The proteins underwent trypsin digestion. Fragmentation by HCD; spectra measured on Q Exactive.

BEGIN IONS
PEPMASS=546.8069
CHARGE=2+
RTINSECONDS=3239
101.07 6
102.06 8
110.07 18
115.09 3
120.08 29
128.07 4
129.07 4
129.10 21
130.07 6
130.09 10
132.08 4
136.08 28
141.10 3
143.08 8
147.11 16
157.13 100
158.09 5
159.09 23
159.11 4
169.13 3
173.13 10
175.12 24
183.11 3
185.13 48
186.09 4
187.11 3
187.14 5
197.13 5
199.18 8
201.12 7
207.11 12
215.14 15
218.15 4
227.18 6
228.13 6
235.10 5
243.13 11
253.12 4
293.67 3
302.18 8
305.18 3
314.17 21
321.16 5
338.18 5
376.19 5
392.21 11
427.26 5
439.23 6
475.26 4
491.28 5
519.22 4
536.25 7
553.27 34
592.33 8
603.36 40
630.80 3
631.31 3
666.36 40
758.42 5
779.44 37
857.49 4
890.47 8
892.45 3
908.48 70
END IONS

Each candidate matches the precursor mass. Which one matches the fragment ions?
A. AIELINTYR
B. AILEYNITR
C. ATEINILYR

A, namely AIELINTYR. How many b and y ions match? 10 for A, 5 for B and 2 for C.

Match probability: 99%
Assignments:
- immonium E, 102.06
- immonium Y, 136.08
- a2, 157.13
- y1-NH3, 158.09
- y1, 175.12
- b2, 185.13
- internal LI-CO, 199.18
- internal IE-CO, 215.14
- internal LI, 227.18
- internal IN, 228.13
- internal IE, 243.13
- b3, 314.17
- y2-NH3, 321.16
- y2, 338.18
- b4, 427.26
- y3, 439.23
- y4-NH3, 536.25
- y4, 553.27
- y5, 666.36
- y6, 779.44
- y7-H2O, 890.47
- y7, 908.48